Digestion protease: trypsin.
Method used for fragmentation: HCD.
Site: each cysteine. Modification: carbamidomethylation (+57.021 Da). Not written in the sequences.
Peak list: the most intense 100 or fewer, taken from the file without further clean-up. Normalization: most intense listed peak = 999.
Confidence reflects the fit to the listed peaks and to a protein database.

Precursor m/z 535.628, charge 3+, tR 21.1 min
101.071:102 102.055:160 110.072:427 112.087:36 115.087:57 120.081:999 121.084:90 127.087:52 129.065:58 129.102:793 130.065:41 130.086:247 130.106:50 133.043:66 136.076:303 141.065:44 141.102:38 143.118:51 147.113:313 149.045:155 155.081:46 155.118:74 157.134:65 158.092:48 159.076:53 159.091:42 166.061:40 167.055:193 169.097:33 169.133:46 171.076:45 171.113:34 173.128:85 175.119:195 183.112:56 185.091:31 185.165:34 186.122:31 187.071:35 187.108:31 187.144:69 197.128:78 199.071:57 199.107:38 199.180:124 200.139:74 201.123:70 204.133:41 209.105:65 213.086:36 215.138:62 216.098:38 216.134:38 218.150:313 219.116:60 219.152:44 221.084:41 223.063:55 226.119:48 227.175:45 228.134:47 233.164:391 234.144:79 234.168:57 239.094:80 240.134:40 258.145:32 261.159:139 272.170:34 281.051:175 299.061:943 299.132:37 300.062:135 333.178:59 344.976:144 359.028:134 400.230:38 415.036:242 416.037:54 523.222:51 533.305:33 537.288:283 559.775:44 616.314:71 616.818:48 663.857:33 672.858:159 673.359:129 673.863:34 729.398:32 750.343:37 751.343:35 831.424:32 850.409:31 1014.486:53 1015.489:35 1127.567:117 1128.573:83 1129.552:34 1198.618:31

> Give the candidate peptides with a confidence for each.
FLLINRKEEEN[Deamidated]AK 98%

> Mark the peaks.
imm(E) = 102.055; imm(R-NH3) = 112.087; imm(F) = 120.081; imm(F) 13C = 121.084; y1-H2O+ = 129.102; y1-NH3+ = 130.086; y1-H2O+ 13C = 130.106; y1+ = 147.113; y2-H2O+ = 200.139; y2-NH3+ = 201.123; y2+ = 218.150; y2+ 13C = 219.152; a2+ = 233.164; a2+ 13C = 234.168; b2+ = 261.159; y3+ = 333.178; y9++ = 559.775; y10++ = 616.314; y10++ 13C = 616.818; y11-H2O++ = 663.857; y11++ = 672.858; y11++ 13C = 673.359; y11++ 13C2 = 673.863; y12++ = 729.398

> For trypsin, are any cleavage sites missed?
The sequence shows 2: after R6 and K7.